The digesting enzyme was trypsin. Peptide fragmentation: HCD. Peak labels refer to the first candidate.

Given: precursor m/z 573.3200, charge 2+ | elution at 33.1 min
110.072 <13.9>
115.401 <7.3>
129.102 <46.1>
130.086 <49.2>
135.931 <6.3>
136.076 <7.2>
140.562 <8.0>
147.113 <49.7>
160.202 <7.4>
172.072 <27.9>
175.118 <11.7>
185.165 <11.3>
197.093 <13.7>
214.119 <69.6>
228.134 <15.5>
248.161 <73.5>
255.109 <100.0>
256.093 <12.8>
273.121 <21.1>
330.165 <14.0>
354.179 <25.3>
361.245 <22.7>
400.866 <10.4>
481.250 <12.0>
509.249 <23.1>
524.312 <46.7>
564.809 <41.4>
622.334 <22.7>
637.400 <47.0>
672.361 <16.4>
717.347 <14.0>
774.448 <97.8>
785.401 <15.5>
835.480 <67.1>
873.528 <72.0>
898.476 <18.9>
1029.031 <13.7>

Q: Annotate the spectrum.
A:
ion	m/z
imm(H)	110.072
y1-H2O	129.102
y1-NH3	130.086
imm(Y)	136.076
y1	147.113
b2	172.072
y2	248.161
b3-H2O	255.109
b3-NH3	256.093
b3	273.121
b4-H2O	354.179
y3	361.245
b5	509.249
y4	524.312
p-NH3(2+)	564.809
b6	622.334
y5	637.400
y6	774.448
b7	785.401
y7	873.528
b8	898.476

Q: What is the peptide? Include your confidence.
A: NGTVHLYLTK, probability 99%

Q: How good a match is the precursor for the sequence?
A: Against the calculated m/z of 573.3193, the error is +1.2 ppm.

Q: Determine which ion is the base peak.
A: Peak at m/z 255.109, assigned b3-H2O: the first 3 residues (NGT), charge 1+ after loss of water.